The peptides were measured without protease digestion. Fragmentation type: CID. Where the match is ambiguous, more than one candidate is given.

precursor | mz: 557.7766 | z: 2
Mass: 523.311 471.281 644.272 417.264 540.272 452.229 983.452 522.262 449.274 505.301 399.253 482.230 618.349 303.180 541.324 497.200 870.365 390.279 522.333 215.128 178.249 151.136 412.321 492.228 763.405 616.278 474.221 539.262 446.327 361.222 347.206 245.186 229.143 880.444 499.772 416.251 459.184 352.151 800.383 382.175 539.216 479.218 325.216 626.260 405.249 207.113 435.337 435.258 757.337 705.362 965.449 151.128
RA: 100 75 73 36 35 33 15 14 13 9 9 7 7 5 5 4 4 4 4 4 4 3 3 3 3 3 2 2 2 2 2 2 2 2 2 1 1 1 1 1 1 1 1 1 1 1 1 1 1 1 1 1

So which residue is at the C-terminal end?
L/I = leucine or isoleucine.

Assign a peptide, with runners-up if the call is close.
1. AYFDFPELL	high

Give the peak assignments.
a2 (207.113) | y2 (245.186) | b3 (382.175) | y4 (471.281) | b4 (497.200) | a5 (616.278) | y5 (618.349) | b5-H2O (626.260) | b5 (644.272) | b7 (870.365) | y7 (880.444) | b8 (983.452)

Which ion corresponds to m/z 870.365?
m/z 870.365: b7, the first 7 residues (AYFDFPE), charge 1+.